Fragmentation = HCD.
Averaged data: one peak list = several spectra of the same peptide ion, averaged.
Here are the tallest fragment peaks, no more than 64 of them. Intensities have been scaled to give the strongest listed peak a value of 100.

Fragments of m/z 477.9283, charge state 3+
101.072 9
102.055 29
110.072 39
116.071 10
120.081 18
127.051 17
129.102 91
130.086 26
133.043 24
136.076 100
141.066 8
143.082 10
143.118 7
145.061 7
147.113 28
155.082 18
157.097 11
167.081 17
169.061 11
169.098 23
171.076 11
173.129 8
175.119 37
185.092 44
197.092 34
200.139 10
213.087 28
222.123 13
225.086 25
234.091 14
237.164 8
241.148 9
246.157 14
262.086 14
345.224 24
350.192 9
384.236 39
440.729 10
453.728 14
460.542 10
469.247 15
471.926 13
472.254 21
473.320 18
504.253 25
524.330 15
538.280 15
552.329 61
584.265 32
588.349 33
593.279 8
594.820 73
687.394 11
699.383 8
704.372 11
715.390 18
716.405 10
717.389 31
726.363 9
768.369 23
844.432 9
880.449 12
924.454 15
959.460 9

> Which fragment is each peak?
175.12 y1 +R | 246.16 y2 +A | 345.22 y3 +V | 473.32 y4 +K | 237.16 y4^2+ | 588.35 y5 +D | 717.39 y6 +E | 880.45 y7 +Y | 440.73 y7^2+ | 384.24 b4 | 241.15 b5^2+ +P | 552.33 b6 +A | 715.39 b7 +Y | 844.43 b8 +E | 959.46 b9 +D | 699.38 y6-H2O | 350.19 y6-H2O^2+ | 524.33 a6 | 687.39 a7 | 471.93 parent-H2O^3+ | 472.25 parent-NH3^3+ | 102.06 imm E | 136.08 imm Y | 716.41 b7 isotope

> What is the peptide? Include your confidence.
* RGIGPAYEDKVAR (near certain)

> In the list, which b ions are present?
b4, b5, b6, b7, b8 and b9.

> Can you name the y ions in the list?
y1, y2, y3, y4, y5, y6 and y7.

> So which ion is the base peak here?
m/z 136.076 is labelled imm Y, which refers to the immonium ion of tyrosine.

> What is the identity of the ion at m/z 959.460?
The ion at m/z 959.460 is b9, corresponding to the first 9 residues (RGIGPAYED), charge 1+.